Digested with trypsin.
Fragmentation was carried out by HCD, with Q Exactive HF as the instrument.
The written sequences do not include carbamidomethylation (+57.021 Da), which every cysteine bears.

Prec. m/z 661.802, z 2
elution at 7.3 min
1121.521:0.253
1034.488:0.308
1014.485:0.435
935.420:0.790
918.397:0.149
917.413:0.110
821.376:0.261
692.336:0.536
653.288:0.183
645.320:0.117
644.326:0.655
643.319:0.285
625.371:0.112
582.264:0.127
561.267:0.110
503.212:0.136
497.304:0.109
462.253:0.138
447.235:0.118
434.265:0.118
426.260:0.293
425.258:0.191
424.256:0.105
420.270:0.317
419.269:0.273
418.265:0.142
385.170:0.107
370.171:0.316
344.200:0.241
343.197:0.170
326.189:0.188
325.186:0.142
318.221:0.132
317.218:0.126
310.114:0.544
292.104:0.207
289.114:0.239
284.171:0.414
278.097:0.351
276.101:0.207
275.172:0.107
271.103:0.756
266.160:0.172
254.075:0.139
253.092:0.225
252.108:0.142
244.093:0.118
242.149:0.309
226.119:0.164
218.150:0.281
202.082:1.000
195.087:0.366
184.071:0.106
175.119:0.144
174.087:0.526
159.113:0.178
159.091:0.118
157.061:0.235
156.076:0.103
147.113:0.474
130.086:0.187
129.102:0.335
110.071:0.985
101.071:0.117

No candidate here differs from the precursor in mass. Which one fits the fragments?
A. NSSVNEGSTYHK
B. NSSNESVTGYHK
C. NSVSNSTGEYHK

The answer is A, NSSVNEGSTYHK.

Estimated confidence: confident
Assigned peaks:
m/z 147.113: y1 +K
m/z 284.171: y2 +H
m/z 447.235: y3 +Y
m/z 692.336: y6 +GST
m/z 821.376: y7 +E
m/z 935.420: y8 +N
m/z 1034.488: y9 +V
m/z 1121.521: y10 +S
m/z 561.267: y10^2
m/z 202.082: b2 +NS
m/z 289.114: b3 +S
m/z 129.102: y1-H2O
m/z 130.086: y1-NH3
m/z 266.160: y2-H2O
m/z 917.413: y8-H2O
m/z 918.397: y8-NH3
m/z 184.071: b2-H2O
m/z 271.103: b3-H2O
m/z 370.171: b4-H2O
m/z 174.087: a2
m/z 653.288: parent-NH3^2
m/z 244.093: int. NE
m/z 110.071: immonium H